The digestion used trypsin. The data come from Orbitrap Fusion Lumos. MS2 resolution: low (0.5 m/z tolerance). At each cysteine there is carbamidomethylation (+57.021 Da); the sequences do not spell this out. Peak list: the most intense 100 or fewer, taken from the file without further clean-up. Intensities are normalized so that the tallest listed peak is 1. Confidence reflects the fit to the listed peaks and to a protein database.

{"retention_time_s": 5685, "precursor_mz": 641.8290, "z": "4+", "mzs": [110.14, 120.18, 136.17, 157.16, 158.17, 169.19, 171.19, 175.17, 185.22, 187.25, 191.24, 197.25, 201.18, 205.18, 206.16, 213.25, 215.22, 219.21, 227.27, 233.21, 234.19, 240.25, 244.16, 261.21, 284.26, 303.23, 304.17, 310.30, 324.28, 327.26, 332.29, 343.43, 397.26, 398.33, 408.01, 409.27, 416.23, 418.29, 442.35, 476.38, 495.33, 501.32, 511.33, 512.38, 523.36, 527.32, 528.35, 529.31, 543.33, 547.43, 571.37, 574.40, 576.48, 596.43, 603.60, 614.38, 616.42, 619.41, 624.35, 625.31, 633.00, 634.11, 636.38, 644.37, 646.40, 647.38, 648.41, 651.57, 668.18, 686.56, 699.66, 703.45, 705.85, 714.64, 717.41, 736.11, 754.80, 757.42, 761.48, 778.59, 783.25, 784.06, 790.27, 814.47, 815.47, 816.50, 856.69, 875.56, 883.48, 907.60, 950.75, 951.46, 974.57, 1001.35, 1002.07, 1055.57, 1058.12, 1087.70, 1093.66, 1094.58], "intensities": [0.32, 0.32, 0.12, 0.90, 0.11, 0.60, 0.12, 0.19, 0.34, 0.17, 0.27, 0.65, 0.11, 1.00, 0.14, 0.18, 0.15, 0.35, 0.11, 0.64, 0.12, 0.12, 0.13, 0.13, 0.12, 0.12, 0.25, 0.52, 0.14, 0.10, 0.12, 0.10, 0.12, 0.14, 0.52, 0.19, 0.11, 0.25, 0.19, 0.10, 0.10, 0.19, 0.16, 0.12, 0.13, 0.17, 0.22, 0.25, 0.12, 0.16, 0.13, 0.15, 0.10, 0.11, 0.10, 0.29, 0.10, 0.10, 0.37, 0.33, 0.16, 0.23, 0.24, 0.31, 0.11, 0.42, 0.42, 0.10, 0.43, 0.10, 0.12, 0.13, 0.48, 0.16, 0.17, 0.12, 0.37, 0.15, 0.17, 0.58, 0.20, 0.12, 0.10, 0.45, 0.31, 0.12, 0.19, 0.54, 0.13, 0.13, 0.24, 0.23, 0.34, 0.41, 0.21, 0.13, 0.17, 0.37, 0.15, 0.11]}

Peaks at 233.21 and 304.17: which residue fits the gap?
Observed 70.96, residue mass 71.04, matched to alanine (A).

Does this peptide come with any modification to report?
No, nothing to report.

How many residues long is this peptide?
It has 22 residues.

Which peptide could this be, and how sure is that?
TMAFLTSTFHYLLSHPAIDDRK
Confidence: 0.99

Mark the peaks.
110.14 Imm-H, 120.18 Imm-F, 136.17 Imm-Y, 205.18 a2, 233.21 b2, 303.23 y2, 304.17 b3, 408.01 y7^2, 418.29 y3, 576.48 y10^2, 633.00 y11^2, 646.40 y5, 714.64 y12^2, 717.41 y6, 783.25 y13^2, 814.47 y7, 856.69 y14^2, 950.75 y16^2, 951.46 y8, 1001.35 y17^2

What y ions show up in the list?
y2, y3, y5, y6, y7, y8, y10, y11, y12, y13, y14, y16 and y17.

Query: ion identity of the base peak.
m/z 205.18 = a2; the first 2 residues (TM), charge 1+, minus CO.